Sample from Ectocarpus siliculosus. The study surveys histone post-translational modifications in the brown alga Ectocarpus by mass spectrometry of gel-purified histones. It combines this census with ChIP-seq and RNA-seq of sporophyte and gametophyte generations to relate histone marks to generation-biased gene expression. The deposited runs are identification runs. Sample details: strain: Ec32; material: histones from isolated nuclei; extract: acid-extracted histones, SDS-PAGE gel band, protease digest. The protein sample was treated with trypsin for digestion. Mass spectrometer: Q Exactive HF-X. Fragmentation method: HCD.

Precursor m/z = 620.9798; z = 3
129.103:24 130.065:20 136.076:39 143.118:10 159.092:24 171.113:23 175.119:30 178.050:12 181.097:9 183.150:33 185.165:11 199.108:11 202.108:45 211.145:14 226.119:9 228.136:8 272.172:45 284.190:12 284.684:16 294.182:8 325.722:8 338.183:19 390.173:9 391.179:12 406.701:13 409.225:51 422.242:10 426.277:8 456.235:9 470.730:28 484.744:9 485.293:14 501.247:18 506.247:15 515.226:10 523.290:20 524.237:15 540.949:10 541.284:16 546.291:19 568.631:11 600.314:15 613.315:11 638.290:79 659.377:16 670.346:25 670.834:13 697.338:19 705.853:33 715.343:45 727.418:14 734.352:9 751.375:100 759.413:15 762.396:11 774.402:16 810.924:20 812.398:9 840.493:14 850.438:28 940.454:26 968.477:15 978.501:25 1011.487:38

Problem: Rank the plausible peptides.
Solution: SLHYVDPAGAVLNDYAR
Certainty: 99%

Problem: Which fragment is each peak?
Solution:
136.076 → imm. Y
143.118 → int(AV-CO)
171.113 → int(AV)
175.119 → y1
226.119 → int(PAG)
228.136 → int(LN)
338.183 → b3
406.701 → b7^2
470.730 → b9^2
501.247 → b4
506.247 → b10^2
515.226 → int(HYVD)
600.314 → b5
638.290 → y5
697.338 → b6-H2O
715.343 → b6
734.352 → y6-NH3
751.375 → y6
812.398 → b7
850.438 → y7
940.454 → b9
978.501 → y9
1011.487 → b10

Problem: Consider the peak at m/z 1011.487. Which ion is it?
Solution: The ion b10 accounts for m/z 1011.487: the first 10 residues (SLHYVDPAGA), charge 1+.